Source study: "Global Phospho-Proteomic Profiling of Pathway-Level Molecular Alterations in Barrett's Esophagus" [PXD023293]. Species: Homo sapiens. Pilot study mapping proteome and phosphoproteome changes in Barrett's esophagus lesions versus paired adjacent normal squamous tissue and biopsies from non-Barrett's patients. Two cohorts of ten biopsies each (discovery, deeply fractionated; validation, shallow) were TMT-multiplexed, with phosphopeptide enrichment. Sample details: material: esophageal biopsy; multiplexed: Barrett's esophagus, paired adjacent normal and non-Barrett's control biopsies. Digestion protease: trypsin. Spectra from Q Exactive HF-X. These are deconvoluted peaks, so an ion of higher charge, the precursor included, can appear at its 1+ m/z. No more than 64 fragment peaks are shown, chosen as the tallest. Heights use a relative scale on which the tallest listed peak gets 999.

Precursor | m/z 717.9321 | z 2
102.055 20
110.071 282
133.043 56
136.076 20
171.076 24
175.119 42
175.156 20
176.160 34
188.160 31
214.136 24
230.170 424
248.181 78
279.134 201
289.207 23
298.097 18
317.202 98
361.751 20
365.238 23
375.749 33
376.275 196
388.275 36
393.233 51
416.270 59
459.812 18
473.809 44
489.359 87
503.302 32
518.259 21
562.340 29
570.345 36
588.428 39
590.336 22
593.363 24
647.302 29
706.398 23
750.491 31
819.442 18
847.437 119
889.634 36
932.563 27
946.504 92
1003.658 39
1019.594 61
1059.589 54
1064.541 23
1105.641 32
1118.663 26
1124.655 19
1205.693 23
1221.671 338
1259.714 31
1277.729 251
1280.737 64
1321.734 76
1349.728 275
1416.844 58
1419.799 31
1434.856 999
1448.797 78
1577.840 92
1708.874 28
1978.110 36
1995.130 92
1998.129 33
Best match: [TMT6plex]-SVSSEQVLK[TMT6plex]
Estimated confidence: 0.99
Next best: nothing close
PTMs: a TMT 6/10/11-plex tag on the N-terminus and a TMT 6/10/11-plex tag on K9
Calculated mass: 1433.8495 Da
Mass error: +0.1 ppm
Bond coverage: 7 of 8
Protein match: Carbonic anhydrase 2 (CA2, P00918)
Protein positions: 216-224
Species: Homo sapiens
Peptide ends: one end was not made by the enzyme
Order not shown by the fragments: E5-Q6
Fragment assignments: 102.055 -> imm(E); 230.170 -> tag ion; 289.207 -> a1; 317.202 -> b1; 376.275 -> y1; 388.275 -> a2; 416.270 -> b2; 489.359 -> y2; 503.302 -> b3; 562.340 -> a4; 588.428 -> y3; 590.336 -> b4; 819.442 -> a6; 847.437 -> b6; 932.563 -> y6; 946.504 -> b7; 1019.594 -> y7; 1059.589 -> b8; 1118.663 -> y8; 1434.856 -> prec